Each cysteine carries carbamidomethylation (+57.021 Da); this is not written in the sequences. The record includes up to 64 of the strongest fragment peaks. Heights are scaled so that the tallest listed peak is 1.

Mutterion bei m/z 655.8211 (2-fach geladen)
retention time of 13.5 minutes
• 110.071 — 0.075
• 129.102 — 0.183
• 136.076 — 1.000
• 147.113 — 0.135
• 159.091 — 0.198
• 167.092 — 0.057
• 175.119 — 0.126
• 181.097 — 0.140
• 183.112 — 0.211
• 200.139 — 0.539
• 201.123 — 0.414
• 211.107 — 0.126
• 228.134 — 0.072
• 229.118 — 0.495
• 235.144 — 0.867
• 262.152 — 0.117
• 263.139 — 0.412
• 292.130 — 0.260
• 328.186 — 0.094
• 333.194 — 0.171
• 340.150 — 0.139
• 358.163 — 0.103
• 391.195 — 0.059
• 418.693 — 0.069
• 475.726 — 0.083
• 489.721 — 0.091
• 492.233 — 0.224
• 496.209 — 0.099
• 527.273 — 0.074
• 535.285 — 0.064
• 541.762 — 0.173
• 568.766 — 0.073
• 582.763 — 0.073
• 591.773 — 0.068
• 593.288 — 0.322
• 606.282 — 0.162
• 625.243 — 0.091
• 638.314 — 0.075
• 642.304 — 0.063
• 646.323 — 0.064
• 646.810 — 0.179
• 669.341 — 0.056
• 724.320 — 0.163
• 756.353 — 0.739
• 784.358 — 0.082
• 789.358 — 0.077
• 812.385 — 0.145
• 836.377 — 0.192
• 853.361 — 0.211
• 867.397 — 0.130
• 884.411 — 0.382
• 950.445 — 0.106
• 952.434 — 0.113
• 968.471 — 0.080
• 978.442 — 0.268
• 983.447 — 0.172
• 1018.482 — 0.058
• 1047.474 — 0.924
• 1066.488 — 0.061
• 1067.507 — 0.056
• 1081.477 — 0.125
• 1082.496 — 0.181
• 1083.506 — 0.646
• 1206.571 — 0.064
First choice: NIDGVNYASTTR
Match probability: 90%
Other candidates: n/a
Calculated monoisotopic mass: 1309.6262 Da
Explained intensity: 23%
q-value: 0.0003
Protein match: Cathepsin Z (ctsz, A0A8D3C879)
Location: 85-96
Observed mass: 1309.628 Da
Order not shown by the fragments: N1-I2, G4-V5, N6-Y7, A8-T11
Ions assigned:
- Imm-Y, 136.076
- y_1, 175.119
- a_2, 200.139
- b_2-NH3, 211.107
- b_2, 228.134
- y_5, 535.285
- precursor-H2O 2+, 646.810
- y_7, 812.385
- y_9, 968.471
- y_10-NH3, 1066.488
- y_10, 1083.506
Apparently also in the isolation window: EVEVEVESM[Oxidation]DK, charge 2, m/z 655.30; its peaks: y_1 147.113, b_2 229.118, b_3 358.163, y_4 496.209, y_6 724.320, y_7 853.361, y_8 952.434, y_9 1081.477

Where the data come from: Taxonomy: Scophthalmus maximus. The sample: material: liver lipid droplets; time: 48 hours post-injection; treatment: PBS injection (control). Digestion was done with trypsin. Acquisition: HCD on Q Exactive HF.